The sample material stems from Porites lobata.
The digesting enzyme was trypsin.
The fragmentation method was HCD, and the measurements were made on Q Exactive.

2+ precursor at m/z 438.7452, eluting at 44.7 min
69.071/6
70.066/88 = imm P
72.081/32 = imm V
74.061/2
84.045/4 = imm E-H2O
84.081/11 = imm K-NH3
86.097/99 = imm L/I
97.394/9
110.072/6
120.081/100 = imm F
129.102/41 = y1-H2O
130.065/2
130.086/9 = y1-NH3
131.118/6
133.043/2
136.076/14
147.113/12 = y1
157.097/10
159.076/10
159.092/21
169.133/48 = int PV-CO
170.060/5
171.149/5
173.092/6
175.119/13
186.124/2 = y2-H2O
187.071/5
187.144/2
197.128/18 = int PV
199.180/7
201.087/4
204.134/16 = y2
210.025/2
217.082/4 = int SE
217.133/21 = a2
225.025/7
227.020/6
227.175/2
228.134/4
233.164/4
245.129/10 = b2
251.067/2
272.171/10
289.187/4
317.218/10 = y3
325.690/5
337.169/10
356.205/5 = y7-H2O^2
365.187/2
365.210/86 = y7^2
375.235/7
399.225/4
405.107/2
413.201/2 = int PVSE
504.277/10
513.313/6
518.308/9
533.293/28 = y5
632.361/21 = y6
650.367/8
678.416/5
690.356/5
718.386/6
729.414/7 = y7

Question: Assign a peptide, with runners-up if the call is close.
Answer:
1. FPVSELGK	0.98

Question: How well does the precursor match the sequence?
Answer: Calculation gives m/z 438.7449, hence an error of +0.7 ppm.

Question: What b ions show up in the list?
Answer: b2.

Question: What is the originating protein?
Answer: Transketolase (PLOB_00019217, A0ABN8REJ6), residues 95 to 102 (shared; other genes: 1).